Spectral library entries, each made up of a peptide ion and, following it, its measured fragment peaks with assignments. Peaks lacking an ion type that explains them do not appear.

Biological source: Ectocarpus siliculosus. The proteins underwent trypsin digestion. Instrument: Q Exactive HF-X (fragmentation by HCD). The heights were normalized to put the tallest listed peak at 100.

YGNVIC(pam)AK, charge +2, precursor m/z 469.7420
136.076  100 [immonium Y]
129.103  55 [y1-H2O]
86.097  50 [immonium L/I]
84.082  30 [immonium K-NH3]
147.113  26 [y1]
392.197  22 [y3]
72.082  21 [immonium V]
130.087  18 [y1-NH3]
505.281  18 [y4]
221.092  13 [b2]
193.097  10 [a2]
775.416  10 [y7]
335.135  10 [b3]
87.056  8 [immonium N]
604.350  7 [y5]
218.150  6 [y2]
718.395  6 [y6]
ID confidence: 0.90

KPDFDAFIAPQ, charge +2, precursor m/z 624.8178
244.129  100 [y2]
147.077  19 [y1]
120.081  11 [immonium F]
1005.505  11 [b9]
315.167  8 [y3]
821.381  7 [b7]
227.103  6 [y2-NH3]
934.466  5 [b8]
693.286  4 [PDFDAF internal]
169.097  3 [AP internal]
546.220  3 [PDFDA internal]
475.181  3 [PDFD internal]
674.315  2 [b6]
141.102  2 [AP-CO internal]
977.508  2 [a9]
130.050  2 [y1-NH3]
101.072  2 [immonium Q]
603.278  2 [b5]
334.141  2 [FDA internal]
ID confidence: 0.99

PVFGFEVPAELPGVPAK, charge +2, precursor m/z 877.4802
978.559  100 [y10]
315.203  89 [y3]
169.134  70 [a2]
568.345  64 [y6]
197.128  60 [b2]
677.328  45 [b6]
129.103  43 [y1-H2O]
776.400  35 [b7]
344.197  21 [b3]
401.218  21 [b4]
520.292  19 [a5]
147.113  19 [y1]
481.210  18 [FGFE internal]
1411.757  18 [y14 iso1]
411.223  18 [PAEL internal]
548.282  18 [b5]
1410.758  17 [y14]
1206.661  17 [y12]
ID confidence: 0.99

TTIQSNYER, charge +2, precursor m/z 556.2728
86.097  100 [immonium L/I]
796.357  73 [y6]
668.300  71 [y5]
203.103  51 [b2]
909.443  48 [y7]
175.120  33 [y1]
175.108  31 [a2]
185.093  27 [b2-H2O]
242.151  19 [IQ internal]
779.337  19 [y6-NH3]
298.176  18 [b3-H2O]
136.076  16 [immonium Y]
581.270  15 [y4]
101.072  10 [immonium Q]
389.680  9 [y6-H2O++]
ID confidence: 0.99

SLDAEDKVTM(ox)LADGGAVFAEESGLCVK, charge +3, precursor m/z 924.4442
1082.516  100 [y10]
935.448  58 [y9]
1181.589  34 [y11]
864.418  31 [y8]
760.349  25 [b15++]
735.369  22 [y7]
1481.690  21 [y15]
201.123  18 [b2]
610.300  17 [b11++]
606.330  15 [y6]
1106.496  15 [b10]
1366.661  15 [y14]
519.302  14 [y5]
316.150  14 [b3]
349.191  13 [y3]
858.408  13 [b8]
1219.578  12 [b11]
795.864  11 [b16++]
1290.610  11 [b12]
ID confidence: 0.99